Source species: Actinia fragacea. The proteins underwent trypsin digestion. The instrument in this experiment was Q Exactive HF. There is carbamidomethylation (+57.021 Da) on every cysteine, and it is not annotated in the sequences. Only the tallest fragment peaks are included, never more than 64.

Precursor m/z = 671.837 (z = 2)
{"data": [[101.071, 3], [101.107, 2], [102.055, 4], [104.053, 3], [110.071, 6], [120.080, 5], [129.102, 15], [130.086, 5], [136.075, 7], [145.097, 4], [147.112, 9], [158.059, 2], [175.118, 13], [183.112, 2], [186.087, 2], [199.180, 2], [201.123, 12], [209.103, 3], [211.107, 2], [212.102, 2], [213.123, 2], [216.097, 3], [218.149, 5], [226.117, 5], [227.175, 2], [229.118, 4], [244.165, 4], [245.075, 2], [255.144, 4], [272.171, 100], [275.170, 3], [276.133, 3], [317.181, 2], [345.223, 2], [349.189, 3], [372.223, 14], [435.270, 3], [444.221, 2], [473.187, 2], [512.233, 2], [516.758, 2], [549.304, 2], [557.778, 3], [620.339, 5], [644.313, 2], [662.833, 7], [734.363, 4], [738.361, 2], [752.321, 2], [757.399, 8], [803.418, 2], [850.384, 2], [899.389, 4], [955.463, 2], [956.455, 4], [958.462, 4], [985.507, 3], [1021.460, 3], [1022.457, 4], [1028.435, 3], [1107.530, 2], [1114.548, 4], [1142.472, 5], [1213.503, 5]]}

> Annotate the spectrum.
101.107,Imm-K
102.055,a(1)
104.053,Imm-M
110.071,Imm-H
129.102,y(1)-H2O
130.086,y(1)-NH3
147.112,y(1)
201.123,a(2)
211.107,b(2)-H2O
218.149,y(2)
229.118,b(2)
349.189,y(3)
473.187,b(4)
549.304,y(5)
557.778,y(10)++
620.339,y(6)
662.833,precursor-H2O++
757.399,y(7)
985.507,y(9)
1114.548,y(10)

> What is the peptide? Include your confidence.
EVEDLHASLMAK
Reliability: 0.99
Alternatives: n/a

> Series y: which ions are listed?
y1, y2, y3, y5, y6, y7, y9 and y10.

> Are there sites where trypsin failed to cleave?
No site was missed.